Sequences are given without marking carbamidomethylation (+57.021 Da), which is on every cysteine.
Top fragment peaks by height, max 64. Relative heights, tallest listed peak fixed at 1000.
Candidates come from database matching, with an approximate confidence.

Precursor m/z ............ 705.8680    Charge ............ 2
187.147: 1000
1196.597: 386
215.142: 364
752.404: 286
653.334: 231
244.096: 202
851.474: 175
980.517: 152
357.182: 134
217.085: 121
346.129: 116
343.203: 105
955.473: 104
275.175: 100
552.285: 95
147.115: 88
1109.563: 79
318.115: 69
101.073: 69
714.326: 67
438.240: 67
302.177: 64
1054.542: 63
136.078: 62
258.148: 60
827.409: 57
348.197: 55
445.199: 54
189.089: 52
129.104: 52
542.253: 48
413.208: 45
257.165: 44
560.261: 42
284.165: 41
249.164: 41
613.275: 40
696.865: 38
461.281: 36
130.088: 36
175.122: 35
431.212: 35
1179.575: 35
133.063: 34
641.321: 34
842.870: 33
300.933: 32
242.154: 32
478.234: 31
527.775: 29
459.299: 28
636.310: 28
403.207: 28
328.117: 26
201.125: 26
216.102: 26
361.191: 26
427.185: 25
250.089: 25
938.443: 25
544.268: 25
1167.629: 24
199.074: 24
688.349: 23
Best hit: DQLVQLTHDADR [0.90]
Modified residues: none | Formula: C58H95N19O22 | Calculated mass: 1409.6899 Da | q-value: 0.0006 | Protein match: Probable potassium transport system protein Kup (kup, A0AAW8RI93) | Organism: Carnobacterium divergens | Measured neutral mass: 1409.721 Da | Residues whose order the peaks leave open: D1-Q2, H8-D9, A10-D11
Identified fragments:
* 175.12 = y1 +R
* 361.19 = y3 +AD
* 613.28 = y5 +HD
* 714.33 = y6 +T
* 827.41 = y7 +L
* 955.47 = y8 +Q
* 1054.54 = y9 +V
* 527.78 = y9(2+)
* 1167.63 = y10 +L
* 244.10 = b2 +DQ
* 357.18 = b3 +L
* 938.44 = y8-17
* 438.24 = b4-18
* 552.29 = b10-18(2+)
* 216.10 = a2
* 101.07 = imm. Q

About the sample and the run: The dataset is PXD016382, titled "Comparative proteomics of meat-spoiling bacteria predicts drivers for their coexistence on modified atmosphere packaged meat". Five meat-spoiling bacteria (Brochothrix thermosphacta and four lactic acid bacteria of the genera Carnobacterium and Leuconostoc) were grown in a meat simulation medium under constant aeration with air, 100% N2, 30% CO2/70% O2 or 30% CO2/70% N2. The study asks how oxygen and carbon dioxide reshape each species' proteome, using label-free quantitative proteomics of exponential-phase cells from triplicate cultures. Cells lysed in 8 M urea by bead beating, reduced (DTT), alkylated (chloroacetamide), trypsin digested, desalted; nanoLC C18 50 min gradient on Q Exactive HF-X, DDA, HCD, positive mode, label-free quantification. Experimental condition: material: bacterial cells; medium: meat simulation medium; time: exponential growth phase. The digesting enzyme was trypsin. Instrument: Q Exactive HF-X, HCD.